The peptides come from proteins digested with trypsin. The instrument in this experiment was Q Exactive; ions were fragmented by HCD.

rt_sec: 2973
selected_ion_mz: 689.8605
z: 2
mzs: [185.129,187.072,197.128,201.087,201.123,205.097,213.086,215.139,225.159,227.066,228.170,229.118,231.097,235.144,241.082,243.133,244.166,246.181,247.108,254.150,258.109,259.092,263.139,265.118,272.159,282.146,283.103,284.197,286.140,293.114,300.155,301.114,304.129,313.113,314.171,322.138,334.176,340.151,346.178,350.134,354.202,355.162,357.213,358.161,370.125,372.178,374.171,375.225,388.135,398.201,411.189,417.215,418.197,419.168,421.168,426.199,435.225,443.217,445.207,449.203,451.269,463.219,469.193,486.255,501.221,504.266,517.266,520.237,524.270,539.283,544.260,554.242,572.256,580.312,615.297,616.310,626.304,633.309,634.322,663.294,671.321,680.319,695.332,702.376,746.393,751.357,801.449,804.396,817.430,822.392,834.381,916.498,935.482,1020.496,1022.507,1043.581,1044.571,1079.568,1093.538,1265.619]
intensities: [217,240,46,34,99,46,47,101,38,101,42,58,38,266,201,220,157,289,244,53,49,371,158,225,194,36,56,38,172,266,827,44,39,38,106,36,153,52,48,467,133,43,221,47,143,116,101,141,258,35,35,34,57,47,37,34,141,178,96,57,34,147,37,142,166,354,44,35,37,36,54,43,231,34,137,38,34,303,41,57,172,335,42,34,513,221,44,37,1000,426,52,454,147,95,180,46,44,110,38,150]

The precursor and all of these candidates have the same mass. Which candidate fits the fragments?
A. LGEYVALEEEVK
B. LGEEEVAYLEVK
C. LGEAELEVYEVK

Option A. Matched b and y ions per candidate: 11 for A, 6 for B and 6 for C.

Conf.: 99%
Matched peaks:
  228.170 y2-H2O
  246.181 y2
  272.159 a3
  282.146 b3-H2O
  284.197 internal-VAL
  300.155 b3
  314.171 internal-ALE
  334.176 internal-YVA
  340.151 internal-EEV-H2O
  350.134 internal-GEY
  357.213 y3-H2O
  358.161 internal-EEV
  370.125 internal-EEE-H2O
  372.178 internal-LEE
  375.225 y3
  388.135 internal-EEE
  435.225 a4
  443.217 internal-ALEE
  445.207 b4-H2O
  449.203 internal-GEYV
  463.219 b4
  486.255 y4-H2O
  501.221 internal-LEEE
  504.266 y4
  615.297 y5-H2O
  633.309 y5
  746.393 y6
  817.430 y7
  916.498 y8
  1079.568 y9
  1265.619 y11
Probable second peptide in the scan: LGDASIAAPFTC[Carbamidomethyl]R/2 at m/z 689.85, with b3 286.140, y5 680.319, y6 751.357, y7 822.392, y8 935.482, y9 1022.507, y10 1093.538